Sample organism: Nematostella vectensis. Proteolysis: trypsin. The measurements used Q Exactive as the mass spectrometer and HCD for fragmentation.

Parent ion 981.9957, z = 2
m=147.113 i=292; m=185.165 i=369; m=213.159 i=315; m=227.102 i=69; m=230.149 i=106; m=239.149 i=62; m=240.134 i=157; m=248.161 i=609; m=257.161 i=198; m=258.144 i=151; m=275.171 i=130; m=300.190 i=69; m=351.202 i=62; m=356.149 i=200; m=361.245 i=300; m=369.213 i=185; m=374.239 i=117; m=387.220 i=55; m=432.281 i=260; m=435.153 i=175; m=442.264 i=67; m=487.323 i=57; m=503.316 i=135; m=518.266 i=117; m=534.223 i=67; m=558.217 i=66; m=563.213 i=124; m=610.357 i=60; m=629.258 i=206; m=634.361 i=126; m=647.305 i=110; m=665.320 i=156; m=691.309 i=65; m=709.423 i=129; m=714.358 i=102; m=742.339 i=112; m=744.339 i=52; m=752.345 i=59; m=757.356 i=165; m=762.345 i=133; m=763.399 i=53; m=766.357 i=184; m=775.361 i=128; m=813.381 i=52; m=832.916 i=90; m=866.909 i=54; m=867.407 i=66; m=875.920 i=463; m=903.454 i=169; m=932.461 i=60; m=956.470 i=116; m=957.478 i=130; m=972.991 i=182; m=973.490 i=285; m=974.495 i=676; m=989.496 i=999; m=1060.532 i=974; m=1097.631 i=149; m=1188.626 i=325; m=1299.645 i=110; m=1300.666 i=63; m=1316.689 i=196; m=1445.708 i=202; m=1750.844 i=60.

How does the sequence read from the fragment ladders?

The precursor's neutral mass is 1961.977 Da, given m/z 981.9957 and charge 2+.

In the y series, reading runs from the C-terminus and begins at water plus a proton (19.018):
y1 147.113: +128.095 = K
y2 248.161: +101.048 = T
y3 361.245: +113.084 = L/I
y4 432.281: +71.036 = A
y5 503.316: +71.035 = A
y6 634.361: +131.045 = M
y7 763.399: +129.038 = E
y9 989.496: +226.097 = a gap (could be E + P, in either order)
y10 1060.532: +71.036 = A
y11 1188.626: +128.094 = K
y12 1316.689: +128.063 = Q
y 1750.844: +434.155 = residues not identified by this step
Subtract the last y ion from the whole peptide (MH+): 212.14 = a gap (could be L/I + V, in either order)

Series: b; read from: N-terminus; start: a proton (1.007):
b2 213.159: +212.152 = a gap (could be L/I + V, in either order)
b3 300.190: +87.031 = S
b4 387.220: +87.030 = S
b5 518.266: +131.046 = M
b6 647.305: +129.039 = E
b7 775.361: +128.056 = Q
b8 903.454: +128.093 = K
b9 974.495: +71.041 = A

That gives [212.152]SSMEQKA[226.097]EMAALTK; these steps do not settle the rest. Leu and Ile weigh the same, so both are written L.

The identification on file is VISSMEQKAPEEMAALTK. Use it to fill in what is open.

- VI: calculated 212.152, observed 212.152
- PE: calculated 226.095, observed 226.097
Total: 1961.980 Da calculated, 1961.977 Da from the precursor.

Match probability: 99%
Peak assignments: 147.113 is y1; 185.165 is a2; 213.159 is b2; 227.102 is internal PE; 230.149 is y2-H2O; 248.161 is y2; 257.161 is internal QK; 300.190 is b3; 361.245 is y3; 369.213 is b4-H2O; 387.220 is b4; 432.281 is y4; 435.153 is internal SSME; 503.316 is y5; 518.266 is b5; 629.258 is internal PEEMAA; 634.361 is y6; 647.305 is b6; 665.320 is b12 2+; 714.358 is y13-H2O 2+; 757.356 is b7-H2O; 763.399 is y7; 766.357 is b14 2+; 775.361 is b7; 866.909 is y16-H2O 2+; 867.407 is y16-NH3 2+; 875.920 is y16 2+; 903.454 is b8; 932.461 is y17 2+; 957.478 is b9-NH3; 972.991 is precursor-H2O 2+; 973.490 is precursor-NH3 2+; 974.495 is b9; 989.496 is y9; 1060.532 is y10; 1188.626 is y11; 1299.645 is y12-NH3; 1316.689 is y12; 1445.708 is y13; 1750.844 is y16